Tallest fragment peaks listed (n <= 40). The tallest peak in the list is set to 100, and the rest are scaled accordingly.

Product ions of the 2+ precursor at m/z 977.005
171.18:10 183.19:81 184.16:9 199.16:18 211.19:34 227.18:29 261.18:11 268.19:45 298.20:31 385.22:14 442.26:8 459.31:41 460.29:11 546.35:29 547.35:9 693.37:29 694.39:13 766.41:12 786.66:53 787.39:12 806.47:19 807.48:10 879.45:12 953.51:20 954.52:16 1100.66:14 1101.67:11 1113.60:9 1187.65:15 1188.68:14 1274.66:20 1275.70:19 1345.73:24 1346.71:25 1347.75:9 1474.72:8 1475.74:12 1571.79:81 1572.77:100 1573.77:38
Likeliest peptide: unknown
Neutral mass: 1951.995 Da

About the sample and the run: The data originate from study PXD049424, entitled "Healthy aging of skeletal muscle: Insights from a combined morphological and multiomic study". Biological source: Homo sapiens. Experimental condition: material: skeletal muscle biopsy; clinical group: healthy (no neuromuscular disorder); extract: whole tissue protein lysate, tryptic digest. The enzyme used for digestion was trypsin. MS instrument: Orbitrap Fusion Lumos | fragmentation: HCD. Fragment m/z values are accurate only to about 0.5.